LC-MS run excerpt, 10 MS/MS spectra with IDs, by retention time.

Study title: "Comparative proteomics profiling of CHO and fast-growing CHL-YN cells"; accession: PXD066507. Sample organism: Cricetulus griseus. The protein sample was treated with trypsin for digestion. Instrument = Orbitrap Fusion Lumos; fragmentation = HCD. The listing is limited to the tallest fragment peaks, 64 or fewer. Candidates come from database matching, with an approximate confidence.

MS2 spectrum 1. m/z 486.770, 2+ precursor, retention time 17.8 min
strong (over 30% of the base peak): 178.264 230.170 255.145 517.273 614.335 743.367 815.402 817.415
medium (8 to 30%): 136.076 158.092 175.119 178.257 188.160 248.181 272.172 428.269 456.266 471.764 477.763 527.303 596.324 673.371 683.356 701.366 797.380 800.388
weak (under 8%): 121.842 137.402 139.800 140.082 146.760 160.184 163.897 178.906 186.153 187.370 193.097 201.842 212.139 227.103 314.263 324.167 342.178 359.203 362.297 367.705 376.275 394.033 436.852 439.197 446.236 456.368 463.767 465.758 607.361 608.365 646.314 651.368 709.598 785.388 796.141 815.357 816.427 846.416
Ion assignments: 158.092 is y1-17, 175.119 is y1, 230.170 is intact tag, 255.145 is y2-17, 272.172 is y2, 342.178 is y3-17, 359.203 is y3, 428.269 is a2, 446.236 is y4, 456.266 is b2, 477.763 is precursor-18^2, 517.273 is y5, 527.303 is b3, 596.324 is b4-18, 614.335 is b4, 646.314 is y6, 673.371 is a5, 683.356 is b5-18, 701.366 is b5
Best match: [TMT6plex]-PEASSPR
Confidence: 99%

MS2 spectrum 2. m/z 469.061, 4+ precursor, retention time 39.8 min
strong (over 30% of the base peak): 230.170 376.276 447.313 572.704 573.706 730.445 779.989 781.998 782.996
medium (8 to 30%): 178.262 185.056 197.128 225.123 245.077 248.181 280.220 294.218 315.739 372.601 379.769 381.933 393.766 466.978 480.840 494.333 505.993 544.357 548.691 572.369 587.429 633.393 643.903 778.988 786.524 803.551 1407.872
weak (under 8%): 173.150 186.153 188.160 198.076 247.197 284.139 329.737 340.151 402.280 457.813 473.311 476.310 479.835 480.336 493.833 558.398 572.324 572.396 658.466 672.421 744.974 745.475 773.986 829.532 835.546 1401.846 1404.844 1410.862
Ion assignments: 230.170 is intact tag, 294.218 is b1^2, 329.737 is b2^2, 376.276 is y1, 381.933 is b4^3, 393.766 is b3^2, 447.313 is y2, 476.310 is b6^3, 544.357 is y5^2, 572.396 is b4^2, 587.429 is b1, 633.393 is y3, 643.903 is y7^2, 658.466 is b2, 730.445 is y4, 786.524 is b3
Best match: [TMT6plex]-K[TMT6plex]AQK[TMT6plex]PWAK[TMT6plex]
Confidence: 99%

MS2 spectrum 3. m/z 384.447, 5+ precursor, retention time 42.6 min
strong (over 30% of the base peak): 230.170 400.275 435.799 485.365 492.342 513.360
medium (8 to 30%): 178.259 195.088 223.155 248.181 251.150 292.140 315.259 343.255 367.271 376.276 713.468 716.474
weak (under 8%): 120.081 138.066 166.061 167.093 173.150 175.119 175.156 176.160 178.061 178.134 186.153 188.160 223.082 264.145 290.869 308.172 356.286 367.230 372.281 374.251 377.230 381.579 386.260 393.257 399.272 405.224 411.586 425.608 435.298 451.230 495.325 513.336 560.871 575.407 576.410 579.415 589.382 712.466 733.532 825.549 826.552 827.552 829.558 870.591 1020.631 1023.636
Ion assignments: 167.093 is internal GH-28, 195.088 is internal GH, 223.155 is internal HI-28, 230.170 is intact tag, 251.150 is internal HI, 290.869 is y3^3, 292.140 is internal PGH, 308.172 is internal GHI, 315.259 is a1, 343.255 is b1, 367.271 is y2^2, 372.281 is a2, 374.251 is y5^3, 376.276 is y1, 393.257 is y6^3, 400.275 is b2, 405.224 is internal PGHI, 425.608 is y7^3, 435.799 is y3^2, 485.365 is a3, 492.342 is y4^2, 495.325 is internal HK[TMT6plex], 513.360 is b3, 560.871 is y5^2, 589.382 is y6^2, 733.532 is y2, 870.591 is y3
Best match: [TMT6plex]-IGIMPGHIHK[TMT6plex]K[TMT6plex]
Confidence: 99%

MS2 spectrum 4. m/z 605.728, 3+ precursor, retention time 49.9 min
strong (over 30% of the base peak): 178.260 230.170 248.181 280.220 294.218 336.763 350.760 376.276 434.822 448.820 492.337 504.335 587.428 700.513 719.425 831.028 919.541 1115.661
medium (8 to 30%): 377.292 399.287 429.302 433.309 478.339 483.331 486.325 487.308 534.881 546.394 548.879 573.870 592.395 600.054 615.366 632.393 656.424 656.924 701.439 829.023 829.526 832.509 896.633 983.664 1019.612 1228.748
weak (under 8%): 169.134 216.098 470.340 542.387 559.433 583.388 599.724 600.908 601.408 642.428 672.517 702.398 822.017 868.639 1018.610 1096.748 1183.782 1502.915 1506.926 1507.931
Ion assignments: 216.098 is internal SQ, 230.170 is intact tag, 294.218 is b1^2, 350.760 is b2^2, 376.276 is y1, 399.287 is b3^2, 448.820 is b4^2, 483.331 is b5-18^2, 486.325 is y2-18, 487.308 is y2-17, 492.337 is b5^2, 504.335 is y2, 548.879 is b6^2, 559.433 is a1, 583.388 is b7-18^2, 587.428 is b1, 592.395 is b7^2, 599.724 is precursor-18^3, 600.054 is precursor-17^3, 615.366 is y3-17, 632.393 is y3, 656.424 is b8^2, 656.924 is b8^2 isotope, 672.517 is a2, 700.513 is b2, 702.398 is y4-17, 719.425 is y4, 832.509 is y5, 868.639 is a4, 896.633 is b4, 919.541 is y6, 983.664 is b5, 1018.610 is y7, 1096.748 is b6, 1115.661 is y8, 1183.782 is b7, 1228.748 is y9
Best match: [TMT6plex]-K[TMT6plex]LPVSLSQQK[TMT6plex]
Confidence: 99%

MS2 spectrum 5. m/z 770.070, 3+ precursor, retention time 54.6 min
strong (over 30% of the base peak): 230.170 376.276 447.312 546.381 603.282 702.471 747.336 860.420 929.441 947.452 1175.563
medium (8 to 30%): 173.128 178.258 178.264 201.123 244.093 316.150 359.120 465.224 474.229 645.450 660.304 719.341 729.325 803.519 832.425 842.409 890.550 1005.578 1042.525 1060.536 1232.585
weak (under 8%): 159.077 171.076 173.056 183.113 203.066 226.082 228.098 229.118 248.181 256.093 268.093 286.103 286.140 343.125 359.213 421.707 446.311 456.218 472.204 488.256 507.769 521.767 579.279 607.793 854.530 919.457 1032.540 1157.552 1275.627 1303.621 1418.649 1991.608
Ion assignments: 159.077 is internal TG, 173.056 is internal DG, 173.128 is internal SL-28, 183.113 is internal SL-18, 201.123 is internal SL, 203.066 is internal DS, 229.118 is internal LD, 230.170 is intact tag, 244.093 is internal DGA, 286.140 is internal LDG, 316.150 is internal SLD, 359.120 is internal DGAD, 359.213 is b1, 376.276 is y1, 447.312 is y2, 488.256 is b2, 546.381 is y3, 603.282 is b3, 645.450 is y4, 660.304 is b4, 702.471 is y5, 719.341 is a5, 729.325 is b5-18, 747.336 is b5, 803.519 is y6, 832.425 is a6, 842.409 is b6-18, 860.420 is b6, 890.550 is y7, 919.457 is a7, 929.441 is b7-18, 947.452 is b7, 1005.578 is y8, 1032.540 is a8, 1042.525 is b8-18, 1060.536 is b8, 1157.552 is b9-18, 1175.563 is b9, 1232.585 is b10, 1275.627 is a11, 1303.621 is b11, 1418.649 is b12
Best match: [TMT6plex]-EEDGSLSLDGADSTGVVAK[TMT6plex]
Confidence: 99%

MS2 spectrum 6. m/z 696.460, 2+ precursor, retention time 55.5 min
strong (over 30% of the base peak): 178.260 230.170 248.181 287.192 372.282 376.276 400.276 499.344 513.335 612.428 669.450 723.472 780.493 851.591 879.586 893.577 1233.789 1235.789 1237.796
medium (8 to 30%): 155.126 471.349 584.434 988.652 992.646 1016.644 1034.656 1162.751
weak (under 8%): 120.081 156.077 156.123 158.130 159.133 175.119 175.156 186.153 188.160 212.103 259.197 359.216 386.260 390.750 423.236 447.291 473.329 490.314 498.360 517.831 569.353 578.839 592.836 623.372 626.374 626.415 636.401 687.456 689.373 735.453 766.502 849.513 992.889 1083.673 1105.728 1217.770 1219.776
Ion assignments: 230.170 is intact tag, 259.197 is a1, 287.192 is b1, 372.282 is a2, 376.276 is y1, 390.750 is y5^2, 400.276 is b2, 447.291 is y6^2, 471.349 is a3, 499.344 is b3, 513.335 is y2, 584.434 is a4, 612.428 is b4, 626.415 is y3, 669.450 is b5, 687.456 is precursor-18^2, 723.472 is y4, 766.502 is b6, 780.493 is y5, 851.591 is a7, 879.586 is b7, 893.577 is y6, 988.652 is a8, 992.646 is y7, 1016.644 is b8, 1105.728 is y8
Best match: [TMT6plex]-GLVLGPIHK[TMT6plex]
Confidence: 99%

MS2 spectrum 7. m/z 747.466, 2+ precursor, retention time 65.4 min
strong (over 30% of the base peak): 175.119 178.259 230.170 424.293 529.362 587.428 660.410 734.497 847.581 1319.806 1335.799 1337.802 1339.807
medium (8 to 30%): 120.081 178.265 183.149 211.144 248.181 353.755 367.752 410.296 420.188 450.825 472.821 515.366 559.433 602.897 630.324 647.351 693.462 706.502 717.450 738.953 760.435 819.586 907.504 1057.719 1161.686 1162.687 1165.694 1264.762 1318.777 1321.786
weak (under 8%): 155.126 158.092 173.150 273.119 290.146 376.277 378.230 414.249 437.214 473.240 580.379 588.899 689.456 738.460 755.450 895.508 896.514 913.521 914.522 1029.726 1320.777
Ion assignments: 120.081 is imm. F, 158.092 is y1-17, 175.119 is y1, 183.149 is internal LP-28, 211.144 is internal LP, 230.170 is intact tag, 273.119 is y2-17, 290.146 is y2, 420.188 is y3-17, 437.214 is y3, 472.821 is b4^2, 473.240 is internal PLFD, 529.362 is b5^2, 559.433 is a1, 587.428 is b1, 602.897 is b6^2, 630.324 is y5-17, 647.351 is y5, 660.410 is b7^2, 706.502 is a2, 734.497 is b2, 738.460 is precursor-18^2, 738.953 is precursor-17^2, 760.435 is y6, 819.586 is a3, 847.581 is b3, 907.504 is y7, 1029.726 is a5, 1057.719 is b5, 1319.806 is b7
Best match: [TMT6plex]-K[TMT6plex]FLPLFDR
Confidence: 99%

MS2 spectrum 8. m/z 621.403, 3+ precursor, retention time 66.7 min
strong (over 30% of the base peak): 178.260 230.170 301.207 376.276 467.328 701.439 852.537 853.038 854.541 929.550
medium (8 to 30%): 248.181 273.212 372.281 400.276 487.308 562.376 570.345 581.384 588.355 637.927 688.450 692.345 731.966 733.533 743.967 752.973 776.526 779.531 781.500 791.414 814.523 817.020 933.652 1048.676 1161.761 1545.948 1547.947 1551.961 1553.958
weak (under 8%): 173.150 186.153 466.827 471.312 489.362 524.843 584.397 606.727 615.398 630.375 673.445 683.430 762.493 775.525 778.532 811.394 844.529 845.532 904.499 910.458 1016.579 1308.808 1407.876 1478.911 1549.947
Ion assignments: 230.170 is intact tag, 273.212 is a1, 301.207 is b1, 372.281 is a2, 376.276 is y1, 400.276 is b2, 467.328 is y4^2, 487.308 is b3, 524.843 is y5^2, 570.345 is b4-18, 581.384 is y6^2, 588.355 is b4, 615.398 is precursor-18^3, 637.927 is y7^2, 673.445 is a5, 683.430 is b5-18, 688.450 is y8^2, 701.439 is b5, 731.966 is y9^2, 733.533 is y2, 743.967 is b10^2, 781.500 is y10^2, 814.523 is b6, 929.550 is b7, 933.652 is y4, 1016.579 is b8, 1048.676 is y5, 1161.761 is y6
Best match: [TMT6plex]-AVSTLIDSLK[TMT6plex]K[TMT6plex]
Confidence: 99%

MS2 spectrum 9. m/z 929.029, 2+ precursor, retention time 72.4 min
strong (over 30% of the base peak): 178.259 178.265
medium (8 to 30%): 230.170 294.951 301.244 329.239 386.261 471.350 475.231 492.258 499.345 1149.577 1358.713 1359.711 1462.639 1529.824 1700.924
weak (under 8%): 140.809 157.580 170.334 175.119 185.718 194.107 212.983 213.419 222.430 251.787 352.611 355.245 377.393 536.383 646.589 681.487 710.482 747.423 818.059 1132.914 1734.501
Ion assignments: 175.119 is y1, 230.170 is intact tag, 301.244 is a1, 329.239 is b1, 386.261 is b2, 471.350 is a3, 475.231 is y4-17, 492.258 is y4, 499.345 is b3, 1358.713 is y12
Best match: [TMT6plex]-VGLPLPVPFSEPGYR
Confidence: 90%

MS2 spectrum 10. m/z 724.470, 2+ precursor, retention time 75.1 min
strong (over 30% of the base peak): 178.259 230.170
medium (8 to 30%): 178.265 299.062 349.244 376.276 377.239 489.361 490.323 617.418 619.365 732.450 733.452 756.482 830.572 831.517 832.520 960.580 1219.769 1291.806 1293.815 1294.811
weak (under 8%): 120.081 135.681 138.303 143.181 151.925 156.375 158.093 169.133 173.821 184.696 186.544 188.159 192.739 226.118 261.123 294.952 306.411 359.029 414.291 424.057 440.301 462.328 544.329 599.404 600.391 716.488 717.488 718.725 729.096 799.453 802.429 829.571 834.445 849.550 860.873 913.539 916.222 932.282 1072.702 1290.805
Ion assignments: 120.081 is imm. F, 230.170 is intact tag, 349.244 is a1, 376.276 is y1, 377.239 is b1, 462.328 is a2, 489.361 is y2, 490.323 is b2, 599.404 is y3-18, 600.391 is y3-17, 617.418 is y3, 619.365 is b3, 716.488 is y4, 732.450 is b4, 829.571 is y5, 831.517 is b5
Best match: [TMT6plex]-FLELVQLK[TMT6plex]
Confidence: 99%